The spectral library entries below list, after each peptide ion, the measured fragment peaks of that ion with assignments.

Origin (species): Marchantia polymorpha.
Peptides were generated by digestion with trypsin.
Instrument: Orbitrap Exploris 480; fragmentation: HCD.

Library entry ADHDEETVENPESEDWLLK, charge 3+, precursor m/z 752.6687
- 120.081 (0.52)
- 129.054 (0.18)
- 129.102 (0.58) y1-H2O
- 130.086 (0.28) y1-NH3
- 147.113 (0.47) y1
- 159.092 (0.32) Imm-W
- 197.165 (0.21)
- 199.108 (0.23) internal PE-CO
- 201.123 (1.00) internal TV
- 226.082 (0.28)
- 227.102 (0.51) internal PE
- 229.118 (0.27) internal VE
- 260.196 (0.23) y2
- 324.131 (0.33) b3
- 373.282 (0.18) y3
- 439.157 (0.29) b4
- 457.156 (0.19)
- 558.203 (0.24) internal PESED
- 558.781 (0.60) y9++
- 559.360 (0.35) y4
- 565.284 (0.22)
- 568.200 (0.26) b5
- 611.025 (0.18)
- 674.387 (0.26) y5
- 695.824 (0.25)
- 697.241 (0.46) b6
- 780.277 (1.00) b7-H2O
- 798.290 (0.98) b7
- 803.432 (0.19) y6
- 879.348 (0.50) b8-H2O
- 890.463 (0.79) y7
- 897.362 (0.38) b8
- 1001.490 (0.27) y8-H2O
- 1019.504 (0.44) y8
- 1026.400 (0.51) b9
- 1116.553 (0.99) y9
- 1140.438 (0.24) b10
- 1291.562 (0.59)
- 1420.591 (0.17)
- 2009.896 (0.18)
Est. probability: 99%

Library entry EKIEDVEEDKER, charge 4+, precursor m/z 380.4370
- 129.066 (0.09)
- 129.102 (0.72)
- 130.050 (0.17)
- 130.086 (0.08)
- 147.113 (0.11)
- 163.115 (0.13)
- 175.118 (0.34) y1
- 187.107 (0.37)
- 197.128 (0.10)
- 201.123 (0.10)
- 216.632 (0.09) y3++
- 222.123 (0.11)
- 227.066 (0.08)
- 227.636 (0.08)
- 240.134 (0.58) b2-H2O
- 241.082 (0.09)
- 257.160 (0.20)
- 258.145 (0.12) b2
- 274.145 (0.17) y4++
- 280.128 (0.11)
- 304.161 (0.29) y2
- 329.661 (0.31) y5-H2O++
- 335.206 (0.17)
- 353.217 (0.39) b3-H2O
- 371.220 (0.16)
- 385.177 (0.11)
- 394.182 (1.00) y6-H2O++
- 403.187 (0.29) y6++
- 432.256 (0.28) y3
- 452.720 (0.17) y7++
- 464.249 (0.10)
- 533.230 (0.10)
- 538.286 (0.10)
- 547.282 (0.33) y4
- 579.276 (0.11)
- 597.286 (0.14) b5-H2O
- 612.321 (0.12)
- 676.326 (0.32) y5
- 787.360 (0.08) y6-H2O
- 805.366 (0.29) y6
Est. probability: 99%

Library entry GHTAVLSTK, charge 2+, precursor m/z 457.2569
- 122.071 (0.15)
- 129.102 (0.23) y1-H2O
- 130.086 (0.20) y1-NH3
- 147.113 (0.27) y1
- 150.066 (0.10)
- 167.092 (0.44) a2
- 173.092 (0.07) internal TA
- 175.119 (0.13)
- 178.061 (0.33)
- 195.087 (1.00) b2
- 230.150 (0.05) y2-H2O
- 234.098 (0.13)
- 239.114 (0.04) internal HT
- 248.160 (0.18) y2
- 272.160 (0.15) internal TAV
- 278.124 (0.08) b3-H2O
- 282.143 (0.05)
- 296.136 (0.14) b3
- 335.192 (0.27) y3
- 349.162 (0.06) b4-H2O
- 367.172 (0.07) b4
- 419.743 (0.06) y8-H2O++
- 428.747 (0.06) y8++
- 430.735 (0.05)
- 431.203 (0.05)
- 439.250 (0.05)
- 439.742 (0.10)
- 448.252 (0.12) p-H2O++
- 448.276 (0.09) y4
- 448.756 (0.13) p-H2O++ 13C
- 466.241 (0.10) b5
- 497.320 (0.04)
- 547.346 (0.06) y5
- 561.316 (0.05) b6-H2O
- 584.350 (0.05)
- 618.382 (0.18) y6
- 648.348 (0.07) b7-H2O
- 701.419 (0.07) y7-H2O
- 719.429 (0.35) y7
- 756.434 (0.06)
Est. probability: 99%